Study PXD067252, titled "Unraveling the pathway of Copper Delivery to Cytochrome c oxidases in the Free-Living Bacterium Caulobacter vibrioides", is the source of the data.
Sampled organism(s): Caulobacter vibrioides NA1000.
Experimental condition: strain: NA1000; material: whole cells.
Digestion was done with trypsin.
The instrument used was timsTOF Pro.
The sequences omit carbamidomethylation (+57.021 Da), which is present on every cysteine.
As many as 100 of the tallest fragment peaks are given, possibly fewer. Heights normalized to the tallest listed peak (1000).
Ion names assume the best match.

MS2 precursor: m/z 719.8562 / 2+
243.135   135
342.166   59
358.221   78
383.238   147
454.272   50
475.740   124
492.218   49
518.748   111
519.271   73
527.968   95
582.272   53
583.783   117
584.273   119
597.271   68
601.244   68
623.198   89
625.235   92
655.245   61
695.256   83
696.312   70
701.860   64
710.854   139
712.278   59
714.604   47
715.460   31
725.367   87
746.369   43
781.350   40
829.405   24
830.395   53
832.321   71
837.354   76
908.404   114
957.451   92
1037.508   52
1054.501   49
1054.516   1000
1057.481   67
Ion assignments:
1054.516 y9
383.238 y3
710.854 precursor-H2O^2+
243.135 internal-LE
518.748 y9-H2O^2+
957.451 y8
597.271 b11^2+
454.272 y4
829.405 y7
Candidate sequences: {"AALEPQNCTAHVK": 0.98}
Modifications: only the fixed ones
Elemental formula: C60H99N19O20S
Precursor error: -3.9 ppm
Bonds covered: 6 of 12
Measured neutral mass: 1437.698 Da